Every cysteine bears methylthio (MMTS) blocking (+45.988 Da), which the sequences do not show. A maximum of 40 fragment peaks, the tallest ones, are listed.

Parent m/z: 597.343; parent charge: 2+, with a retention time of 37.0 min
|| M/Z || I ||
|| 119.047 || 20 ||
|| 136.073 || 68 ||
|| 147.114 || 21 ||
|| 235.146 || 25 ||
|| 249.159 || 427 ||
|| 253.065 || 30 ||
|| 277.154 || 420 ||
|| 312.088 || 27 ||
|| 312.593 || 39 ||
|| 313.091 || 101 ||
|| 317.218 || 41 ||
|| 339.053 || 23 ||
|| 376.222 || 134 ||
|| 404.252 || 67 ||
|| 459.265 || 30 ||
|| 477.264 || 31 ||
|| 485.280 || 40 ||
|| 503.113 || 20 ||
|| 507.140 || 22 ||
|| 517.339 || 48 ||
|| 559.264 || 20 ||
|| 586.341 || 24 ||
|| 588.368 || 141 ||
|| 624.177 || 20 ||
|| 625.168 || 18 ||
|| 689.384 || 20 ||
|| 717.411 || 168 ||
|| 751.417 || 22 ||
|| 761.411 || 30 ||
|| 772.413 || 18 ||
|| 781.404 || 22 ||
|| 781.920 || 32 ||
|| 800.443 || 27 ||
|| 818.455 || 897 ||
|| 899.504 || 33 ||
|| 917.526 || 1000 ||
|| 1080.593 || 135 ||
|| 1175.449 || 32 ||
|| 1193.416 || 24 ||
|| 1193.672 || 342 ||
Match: LYVTEAISGIK (almost certain)
Mods: none
Backbone bonds with an ion: 9 of 10
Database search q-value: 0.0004
Protein match: Succinate--CoA ligase [ADP-forming] subunit beta, mitochondrial (Tb10.6k15.3250, Q38AM2)
Position in protein: 211-221
Stretches of unproven order: G9-I10
Interpreted peaks: 147.11 is y1 | 317.22 is y3 | 404.25 is y4 | 517.34 is y5 | 588.37 is y6 | 717.41 is y7 | 818.46 is y8 | 917.53 is y9 | 459.27 is y9^2 | 1080.59 is y10 | 277.15 is b2 | 376.22 is b3 | 477.26 is b4 | 800.44 is y8-H2O | 899.50 is y9-H2O | 772.41 is b7-H2O | 249.16 is a2 | 1193.67 is precursor | 136.07 is Imm-Y

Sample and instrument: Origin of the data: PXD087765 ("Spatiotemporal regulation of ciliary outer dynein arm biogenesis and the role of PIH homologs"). Sample origin: Trypanosoma brucei. Conditions of this sample: genotype: PIH1D1 RNAi knockdown. The proteins had been digested by trypsin. Instrument: TripleTOF 5600.